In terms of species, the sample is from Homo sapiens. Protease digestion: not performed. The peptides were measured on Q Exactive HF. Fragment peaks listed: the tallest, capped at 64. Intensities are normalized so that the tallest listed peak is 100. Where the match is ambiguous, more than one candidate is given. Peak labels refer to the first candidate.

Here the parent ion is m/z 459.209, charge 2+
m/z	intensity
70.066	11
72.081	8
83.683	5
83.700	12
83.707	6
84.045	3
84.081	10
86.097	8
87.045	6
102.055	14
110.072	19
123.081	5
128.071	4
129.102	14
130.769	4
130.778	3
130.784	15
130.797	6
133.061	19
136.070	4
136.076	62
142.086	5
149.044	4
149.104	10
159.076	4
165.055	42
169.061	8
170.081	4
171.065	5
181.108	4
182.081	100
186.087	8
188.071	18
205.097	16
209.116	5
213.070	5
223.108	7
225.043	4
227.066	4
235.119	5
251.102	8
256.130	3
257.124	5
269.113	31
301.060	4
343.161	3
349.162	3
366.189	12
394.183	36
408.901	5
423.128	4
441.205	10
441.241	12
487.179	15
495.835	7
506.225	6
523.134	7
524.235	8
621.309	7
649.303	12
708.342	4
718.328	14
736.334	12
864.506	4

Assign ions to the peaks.
182.081 y1 | 269.113 y2 | 524.235 y5 | 186.087 b2 | 257.124 b3 | 394.183 b4 | 649.303 b7 | 736.334 b8 | 251.102 y2-18 | 506.225 y5-18 | 169.061 b2-17 | 718.328 b8-18 | 366.189 a4 | 621.309 a7 | 708.342 a8 | 159.076 SA internal | 235.119 HP internal | 256.130 PSA internal | 343.161 PSAS internal | 70.066 Imm-P | 84.045 Imm-Q-17 | 110.072 Imm-H | 136.076 Imm-Y

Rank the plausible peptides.
GQAHPSASY
Confidence: confident
Not ruled out: -

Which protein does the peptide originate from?
Probable JmjC domain-containing histone demethylation protein 2C (JMJD1C, Q15652), residues 846 to 854.

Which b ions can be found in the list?
b2, b3, b4, b7 and b8.

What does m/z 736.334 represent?
The peak at m/z 736.334 is the ion b8, which here means the first 8 residues (GQAHPSAS), charge 1+.